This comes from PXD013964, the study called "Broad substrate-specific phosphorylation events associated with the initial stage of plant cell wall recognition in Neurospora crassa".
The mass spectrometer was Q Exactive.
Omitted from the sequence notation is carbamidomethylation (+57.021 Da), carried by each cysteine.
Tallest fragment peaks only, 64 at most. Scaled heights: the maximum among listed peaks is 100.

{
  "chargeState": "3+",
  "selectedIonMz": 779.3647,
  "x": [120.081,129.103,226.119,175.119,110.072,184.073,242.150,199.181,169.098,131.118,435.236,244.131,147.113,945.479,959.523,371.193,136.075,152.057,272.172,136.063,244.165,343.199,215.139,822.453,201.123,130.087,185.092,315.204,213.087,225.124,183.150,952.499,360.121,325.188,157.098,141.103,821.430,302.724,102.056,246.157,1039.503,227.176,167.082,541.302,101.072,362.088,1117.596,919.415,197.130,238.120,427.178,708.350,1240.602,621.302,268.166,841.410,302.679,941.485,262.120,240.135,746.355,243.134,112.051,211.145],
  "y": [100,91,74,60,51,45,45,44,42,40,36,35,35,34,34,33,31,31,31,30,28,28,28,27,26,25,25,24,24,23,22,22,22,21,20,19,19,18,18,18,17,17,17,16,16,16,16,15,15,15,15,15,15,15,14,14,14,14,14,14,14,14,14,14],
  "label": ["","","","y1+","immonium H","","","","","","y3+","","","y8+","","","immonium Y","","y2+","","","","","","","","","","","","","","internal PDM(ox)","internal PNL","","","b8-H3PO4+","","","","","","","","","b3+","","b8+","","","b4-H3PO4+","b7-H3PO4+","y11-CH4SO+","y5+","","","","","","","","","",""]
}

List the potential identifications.
S(ph)GHYPALLIPDM(ox)PNLADYPR - firm